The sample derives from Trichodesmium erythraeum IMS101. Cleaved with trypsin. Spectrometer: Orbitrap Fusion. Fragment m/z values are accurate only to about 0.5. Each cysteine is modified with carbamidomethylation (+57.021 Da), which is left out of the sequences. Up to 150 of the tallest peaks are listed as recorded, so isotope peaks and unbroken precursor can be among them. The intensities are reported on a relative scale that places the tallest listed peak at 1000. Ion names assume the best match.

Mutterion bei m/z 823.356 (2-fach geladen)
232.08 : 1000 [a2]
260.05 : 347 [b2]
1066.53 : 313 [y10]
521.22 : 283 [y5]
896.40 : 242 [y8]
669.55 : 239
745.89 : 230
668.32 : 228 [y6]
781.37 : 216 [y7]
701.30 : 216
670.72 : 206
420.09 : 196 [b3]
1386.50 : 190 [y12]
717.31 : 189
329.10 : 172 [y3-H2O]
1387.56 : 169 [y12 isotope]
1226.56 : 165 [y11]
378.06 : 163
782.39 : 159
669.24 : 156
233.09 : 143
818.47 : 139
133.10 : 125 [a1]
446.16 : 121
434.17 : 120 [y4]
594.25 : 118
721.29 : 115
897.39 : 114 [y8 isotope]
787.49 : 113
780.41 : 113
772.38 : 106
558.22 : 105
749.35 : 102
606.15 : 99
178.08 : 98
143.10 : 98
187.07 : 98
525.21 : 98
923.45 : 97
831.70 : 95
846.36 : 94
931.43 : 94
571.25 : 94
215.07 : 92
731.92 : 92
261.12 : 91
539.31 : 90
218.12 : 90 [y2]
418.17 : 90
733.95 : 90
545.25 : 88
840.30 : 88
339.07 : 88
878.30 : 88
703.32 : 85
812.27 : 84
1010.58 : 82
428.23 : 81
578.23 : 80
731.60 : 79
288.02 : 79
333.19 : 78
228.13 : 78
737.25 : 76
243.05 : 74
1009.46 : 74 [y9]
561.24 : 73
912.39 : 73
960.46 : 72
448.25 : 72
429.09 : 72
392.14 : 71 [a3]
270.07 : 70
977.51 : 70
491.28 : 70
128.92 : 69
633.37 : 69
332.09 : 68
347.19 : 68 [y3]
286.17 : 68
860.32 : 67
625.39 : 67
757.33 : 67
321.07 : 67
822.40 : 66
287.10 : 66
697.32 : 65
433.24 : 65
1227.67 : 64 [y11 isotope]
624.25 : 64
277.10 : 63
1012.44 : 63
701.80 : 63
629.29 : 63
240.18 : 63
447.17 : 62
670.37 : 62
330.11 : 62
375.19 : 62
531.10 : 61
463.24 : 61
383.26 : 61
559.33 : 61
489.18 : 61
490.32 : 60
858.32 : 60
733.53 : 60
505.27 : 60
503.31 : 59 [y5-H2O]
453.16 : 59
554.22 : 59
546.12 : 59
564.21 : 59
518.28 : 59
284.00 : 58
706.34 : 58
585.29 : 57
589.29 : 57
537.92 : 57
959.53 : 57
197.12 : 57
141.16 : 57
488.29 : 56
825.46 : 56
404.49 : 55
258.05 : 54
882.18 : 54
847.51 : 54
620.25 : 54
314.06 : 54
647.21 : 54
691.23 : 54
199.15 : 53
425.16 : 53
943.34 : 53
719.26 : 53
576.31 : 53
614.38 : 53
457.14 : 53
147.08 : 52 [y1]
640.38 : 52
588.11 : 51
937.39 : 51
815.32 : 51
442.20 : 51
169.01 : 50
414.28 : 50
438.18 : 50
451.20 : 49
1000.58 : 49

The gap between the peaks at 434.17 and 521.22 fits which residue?
A difference of 87.05 is observed; it matches serine (S), residue mass 87.03.

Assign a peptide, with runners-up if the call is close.
1. CVCCGIDLFSSEAK	secure, 99%